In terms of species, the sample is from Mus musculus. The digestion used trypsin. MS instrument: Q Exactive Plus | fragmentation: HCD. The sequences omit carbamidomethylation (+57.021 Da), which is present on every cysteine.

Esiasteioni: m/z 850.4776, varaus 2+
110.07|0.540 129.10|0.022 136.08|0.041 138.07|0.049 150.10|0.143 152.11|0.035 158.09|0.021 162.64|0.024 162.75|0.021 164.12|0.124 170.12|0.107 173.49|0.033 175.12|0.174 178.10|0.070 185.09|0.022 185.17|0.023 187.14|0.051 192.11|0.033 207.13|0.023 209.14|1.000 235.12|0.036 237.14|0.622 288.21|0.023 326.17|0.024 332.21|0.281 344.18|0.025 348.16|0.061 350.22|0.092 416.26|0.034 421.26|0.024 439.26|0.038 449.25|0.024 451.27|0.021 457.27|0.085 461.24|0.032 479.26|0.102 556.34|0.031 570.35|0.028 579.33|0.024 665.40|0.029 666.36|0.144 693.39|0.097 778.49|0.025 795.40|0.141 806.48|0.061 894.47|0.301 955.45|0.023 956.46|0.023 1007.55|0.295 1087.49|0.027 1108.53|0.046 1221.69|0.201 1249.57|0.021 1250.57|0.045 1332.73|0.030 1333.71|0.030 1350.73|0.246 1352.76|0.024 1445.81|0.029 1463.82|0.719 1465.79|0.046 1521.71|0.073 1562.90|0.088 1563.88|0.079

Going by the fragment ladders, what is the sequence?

The precursor has m/z 850.4776 and charge 2+, which gives a neutral mass of 1698.941 Da.

y ions, from the C-terminus, starting at water plus a proton (19.018):
y1 175.12: +156.10 = R
y2 288.21: +113.09 = L/I
y3 416.26: +128.05 = Q
y4 579.33: +163.07 = Y
y5 666.36: +87.03 = S
y6 795.40: +129.04 = E
y7 894.47: +99.07 = V
y8 1007.55: +113.08 = L/I
y 1221.69: +214.14 = possibly L/I + T (order not shown)
y 1350.73: +129.04 = E
y 1463.82: +113.09 = L/I
y 1562.90: +99.08 = V
How far from the last y ion to MH+? 137.05 = H

b ladder, starting at 1.007 for a proton, read from the N-terminus:
b2 237.14: +236.13 = possibly H + V (order not shown)
b3 350.22: +113.08 = L/I
b4 479.26: +129.04 = E
b 693.39: +214.13 = possibly L/I + T (order not shown)
b 806.48: +113.09 = L/I

These steps get as far as HVLE[214.13]LVESYQLR, leaving the gaps open. Read L as L or I.

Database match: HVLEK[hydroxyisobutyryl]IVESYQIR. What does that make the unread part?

Gap 214.13 -> K[hydroxyisobutyryl] (214.132)
Whole peptide: calculated 1698.930 Da, measured 1698.941.

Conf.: fairly high, 90%
Annotated peaks:
m/z 175.12: y(1)
m/z 288.21: y(2)
m/z 416.26: y(3)
m/z 579.33: y(4)
m/z 666.36: y(5)
m/z 795.40: y(6)
m/z 894.47: y(7)
m/z 1007.55: y(8)
m/z 1221.69: y(9)
m/z 1350.73: y(10)
m/z 1463.82: y(11)
m/z 1562.90: y(12)
m/z 237.14: b(2)
m/z 350.22: b(3)
m/z 479.26: b(4)
m/z 693.39: b(5)
m/z 806.48: b(6)
m/z 158.09: y(1)-NH3
m/z 1332.73: y(10)-H2O
m/z 1333.71: y(10)-NH3
m/z 1445.81: y(11)-H2O
m/z 332.21: b(3)-H2O
m/z 209.14: a(2)
m/z 665.40: a(5)
m/z 778.49: a(6)
m/z 326.17: int EK[hydroxyisobutyryl]-H2O
m/z 344.18: int EK[hydroxyisobutyryl]
m/z 439.26: int LEK[hydroxyisobutyryl]-H2O
m/z 457.27: int LEK[hydroxyisobutyryl]
m/z 556.34: int VLEK[hydroxyisobutyryl]
m/z 570.35: int LEK[hydroxyisobutyryl]I
m/z 110.07: Imm-H
m/z 136.08: Imm-Y